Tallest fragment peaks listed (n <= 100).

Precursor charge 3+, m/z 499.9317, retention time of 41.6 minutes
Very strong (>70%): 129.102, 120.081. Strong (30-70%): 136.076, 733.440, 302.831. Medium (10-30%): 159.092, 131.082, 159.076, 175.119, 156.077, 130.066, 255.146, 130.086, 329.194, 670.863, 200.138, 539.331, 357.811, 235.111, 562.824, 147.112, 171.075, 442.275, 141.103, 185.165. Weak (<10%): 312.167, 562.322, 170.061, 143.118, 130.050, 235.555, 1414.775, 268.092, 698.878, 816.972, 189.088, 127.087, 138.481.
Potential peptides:
  ASTDFSRPPPLGPR | 0.99
Error: -0.2 ppm
Share of listed intensity explained: 37%
Backbone bonds with an ion: 7 of 13
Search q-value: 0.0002
Order taken from the database: A1-S2, T3-D4, F5-R7, G12-P13
Fragment matches: {"y1": 175.119, "y3": 329.194, "y4": 442.275, "y5": 539.331, "y7": 733.440, "y10++": 562.322, "b2": 159.076, "y2-NH3": 255.146, "y3-NH3": 312.167, "a2": 131.082, "immonium F": 120.081, "y10++ 13C": 562.824}

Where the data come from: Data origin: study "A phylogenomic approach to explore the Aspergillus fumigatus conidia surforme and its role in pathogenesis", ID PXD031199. Sample conditions: material: conidial surface peptides (trypsin shaving); medium: potato dextrose agar. enzyme=trypsin. Instrument = Q Exactive HF.